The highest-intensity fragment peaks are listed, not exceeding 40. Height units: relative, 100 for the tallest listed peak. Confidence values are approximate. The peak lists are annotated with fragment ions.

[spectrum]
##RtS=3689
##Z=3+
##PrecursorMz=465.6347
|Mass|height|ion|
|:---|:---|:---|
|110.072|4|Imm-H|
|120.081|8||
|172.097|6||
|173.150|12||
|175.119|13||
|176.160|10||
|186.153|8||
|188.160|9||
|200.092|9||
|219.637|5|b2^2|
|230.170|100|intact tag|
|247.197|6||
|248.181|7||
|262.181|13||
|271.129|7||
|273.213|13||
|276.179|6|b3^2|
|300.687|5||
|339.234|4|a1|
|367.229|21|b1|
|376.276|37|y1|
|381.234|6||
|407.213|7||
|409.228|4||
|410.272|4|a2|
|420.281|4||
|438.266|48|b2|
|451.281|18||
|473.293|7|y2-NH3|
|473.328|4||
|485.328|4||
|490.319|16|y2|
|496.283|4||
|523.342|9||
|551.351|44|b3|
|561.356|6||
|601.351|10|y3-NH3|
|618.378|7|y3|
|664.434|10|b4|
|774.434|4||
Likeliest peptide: [TMT6plex]-HALILQNK[TMT6plex]
How sure: 99%
Mods: a TMT 6/10/11-plex tag on the N-terminus and a TMT 6/10/11-plex tag on K8 | Intensity explained: 62% | Bonds covered: 7 of 7 | Measured neutral mass: 1393.882 Da | Stretches of unproven order: none

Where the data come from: Organism of origin: Emiliania huxleyi. Enzyme used for proteolysis: trypsin. MS/MS on Q Exactive HF, fragmentation by HCD.